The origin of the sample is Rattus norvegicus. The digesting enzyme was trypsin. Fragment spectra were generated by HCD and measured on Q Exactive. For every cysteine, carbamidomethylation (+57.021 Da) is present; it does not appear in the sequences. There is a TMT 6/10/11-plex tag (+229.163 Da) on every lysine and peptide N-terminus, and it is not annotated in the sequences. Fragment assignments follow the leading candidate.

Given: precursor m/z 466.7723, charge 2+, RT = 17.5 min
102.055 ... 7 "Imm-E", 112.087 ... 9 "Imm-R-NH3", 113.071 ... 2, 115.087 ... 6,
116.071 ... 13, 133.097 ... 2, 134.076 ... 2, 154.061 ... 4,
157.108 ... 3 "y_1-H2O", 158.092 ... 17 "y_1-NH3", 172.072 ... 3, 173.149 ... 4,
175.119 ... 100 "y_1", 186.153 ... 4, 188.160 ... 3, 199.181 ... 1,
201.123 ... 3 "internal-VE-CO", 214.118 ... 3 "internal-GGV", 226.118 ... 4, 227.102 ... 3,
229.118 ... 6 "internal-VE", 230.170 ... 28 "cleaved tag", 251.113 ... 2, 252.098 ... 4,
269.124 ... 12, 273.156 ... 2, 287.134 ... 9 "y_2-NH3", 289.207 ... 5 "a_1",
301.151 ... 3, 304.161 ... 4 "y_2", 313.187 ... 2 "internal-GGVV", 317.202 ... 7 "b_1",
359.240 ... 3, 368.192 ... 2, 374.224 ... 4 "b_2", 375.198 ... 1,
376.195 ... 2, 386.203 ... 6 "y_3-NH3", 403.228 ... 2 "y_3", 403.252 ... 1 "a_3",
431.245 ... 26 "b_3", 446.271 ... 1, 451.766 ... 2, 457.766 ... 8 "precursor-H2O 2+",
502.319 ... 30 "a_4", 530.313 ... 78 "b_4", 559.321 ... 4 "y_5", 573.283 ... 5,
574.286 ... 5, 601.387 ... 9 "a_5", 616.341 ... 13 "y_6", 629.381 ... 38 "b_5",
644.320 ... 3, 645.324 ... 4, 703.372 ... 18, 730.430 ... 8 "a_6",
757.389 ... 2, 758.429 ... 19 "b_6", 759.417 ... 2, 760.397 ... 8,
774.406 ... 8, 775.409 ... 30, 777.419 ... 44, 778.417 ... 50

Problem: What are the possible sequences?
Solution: SGGVVER 98%

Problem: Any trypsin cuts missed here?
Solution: No missed sites.

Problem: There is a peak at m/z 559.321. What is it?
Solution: Peak at m/z 559.321, assigned y_5: the last 5 residues (GVVER), charge 1+.

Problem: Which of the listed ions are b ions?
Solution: b1, b2, b3, b4, b5 and b6.